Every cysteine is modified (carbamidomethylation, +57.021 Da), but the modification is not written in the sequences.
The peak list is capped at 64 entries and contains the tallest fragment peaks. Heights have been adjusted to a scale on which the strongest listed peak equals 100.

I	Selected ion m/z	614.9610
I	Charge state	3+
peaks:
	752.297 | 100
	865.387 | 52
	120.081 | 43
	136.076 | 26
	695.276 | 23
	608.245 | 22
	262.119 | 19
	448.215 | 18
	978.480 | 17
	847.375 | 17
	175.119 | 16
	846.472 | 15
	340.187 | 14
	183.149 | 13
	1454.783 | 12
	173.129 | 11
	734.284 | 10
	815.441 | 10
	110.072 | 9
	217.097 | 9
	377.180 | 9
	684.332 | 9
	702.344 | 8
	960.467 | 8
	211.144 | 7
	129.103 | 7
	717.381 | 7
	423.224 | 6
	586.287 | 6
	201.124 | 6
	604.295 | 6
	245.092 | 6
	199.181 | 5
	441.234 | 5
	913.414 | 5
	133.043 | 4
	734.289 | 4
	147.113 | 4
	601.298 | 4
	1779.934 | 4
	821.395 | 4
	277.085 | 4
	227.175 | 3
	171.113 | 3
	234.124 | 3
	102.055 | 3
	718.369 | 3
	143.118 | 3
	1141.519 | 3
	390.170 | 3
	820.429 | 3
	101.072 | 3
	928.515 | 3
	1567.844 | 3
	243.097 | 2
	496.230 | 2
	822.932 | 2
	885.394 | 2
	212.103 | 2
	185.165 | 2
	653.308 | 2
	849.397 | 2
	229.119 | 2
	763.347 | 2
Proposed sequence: FNPIETYLLGSCASDR 0.99
Mods: only the fixed ones
Elemental formula: C80H123N21O27S
Monoisotopic mass: 1841.8618 Da
Precursor error: -0.3 ppm
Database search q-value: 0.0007
Protein match: DDB1- and CUL4-associated factor 13 (DCAF13, Q5ZLK1)
Taxon: Gallus gallus
Measured neutral mass: 1841.861 Da
Peak labels: 175.119: y1; 377.180: y3; 448.215: y4; 608.245: y5; 695.276: y6; 752.297: y7; 865.387: y8; 1141.519: y10; 262.119: b2; 601.298: b5; 702.344: b6; 734.289: y7-18; 847.375: y8-18; 245.092: b2-17; 684.332: b6-18; 234.124: a2; 143.118: internal LG-28; 171.113: internal LG; 183.149: internal PI-28; 199.181: internal LL-28; 211.144: internal PI; 212.103: internal NP; 227.175: internal LL; 340.187: internal PIE; 441.234: internal PIET; 604.295: internal PIETY; 717.381: internal PIETYL; 102.055: imm E; 120.081: imm F; 133.043: imm C(cam); 136.076: imm Y

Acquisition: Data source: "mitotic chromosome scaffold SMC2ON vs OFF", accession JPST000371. The sample was taken from Gallus gallus. Mitotic chromosome scaffolds isolated from SILAC-labelled cells with SMC2 on or off, mixed, digested and analysed by LC-MS/MS with HCD on an LTQ Orbitrap Velos. Sample details: material: mitotic chromosome scaffold; silac mix: SMC2 on versus SMC2 off. The digest was prepared with trypsin. Recorded on LTQ Orbitrap Velos.